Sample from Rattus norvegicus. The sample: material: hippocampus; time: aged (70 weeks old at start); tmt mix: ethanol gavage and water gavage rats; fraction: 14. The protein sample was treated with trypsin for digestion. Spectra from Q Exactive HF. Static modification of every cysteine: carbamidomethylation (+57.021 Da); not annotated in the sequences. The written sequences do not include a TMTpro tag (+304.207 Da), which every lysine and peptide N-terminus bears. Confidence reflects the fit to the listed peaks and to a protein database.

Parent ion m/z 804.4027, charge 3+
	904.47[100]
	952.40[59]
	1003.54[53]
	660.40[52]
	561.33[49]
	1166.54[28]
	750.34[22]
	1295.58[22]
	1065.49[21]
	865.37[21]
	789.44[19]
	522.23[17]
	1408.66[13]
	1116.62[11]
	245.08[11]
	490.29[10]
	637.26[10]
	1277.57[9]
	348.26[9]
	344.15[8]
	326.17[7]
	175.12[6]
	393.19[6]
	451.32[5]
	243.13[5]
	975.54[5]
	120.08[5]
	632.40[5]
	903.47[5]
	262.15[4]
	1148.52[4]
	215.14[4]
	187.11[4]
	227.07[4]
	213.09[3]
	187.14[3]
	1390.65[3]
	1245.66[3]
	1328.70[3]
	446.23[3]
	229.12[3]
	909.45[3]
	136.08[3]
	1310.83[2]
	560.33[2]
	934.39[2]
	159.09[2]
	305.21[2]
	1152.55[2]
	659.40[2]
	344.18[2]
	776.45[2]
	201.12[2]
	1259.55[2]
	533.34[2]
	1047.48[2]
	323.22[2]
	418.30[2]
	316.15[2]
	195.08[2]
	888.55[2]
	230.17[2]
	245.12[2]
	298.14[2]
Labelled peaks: 175.12 (y1); 262.15 (y2); 393.19 (y3); 522.23 (y4); 637.26 (y5); 750.34 (y6); 865.37 (y7); 952.40 (y8); 1065.49 (y9); 1166.54 (y10); 1295.58 (y11); 1408.66 (y12); 490.29 (b2); 561.33 (b3); 660.40 (b4); 789.44 (b5); 904.47 (b6); 1003.54 (b7); 1116.62 (b8); 1245.66 (b9); 245.12 (y2-NH3); 934.39 (y8-H2O); 1047.48 (y9-H2O); 1148.52 (y10-H2O); 1277.57 (y11-H2O); 1390.65 (y12-H2O); 1328.70 (b10-H2O); 533.34 (a3); 632.40 (a4); 975.54 (a7); 187.14 (int(TL-CO)); 201.12 (int(LS)); 215.14 (int(TL)); 227.07 (int(ED-H2O)); 229.12 (int(VE)); 243.13 (int(LE)); 245.08 (int(ED)); 298.14 (int(LSD-H2O)); 316.15 (int(LSD)); 326.17 (int(LET-H2O)); 344.15 (int(VED)); 344.18 (int(LET)); 305.21 (intact tag)
Match: GQAVEDVLETLSDIDEMSR
Estimated probability: 0.99
Close rivals: none in contention
PTMs: only the fixed ones
Formula: C94[13C]7H168N24[15N]2O39S
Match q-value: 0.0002
Protein's organism: Rattus norvegicus
Stretches of unproven order: G1-Q2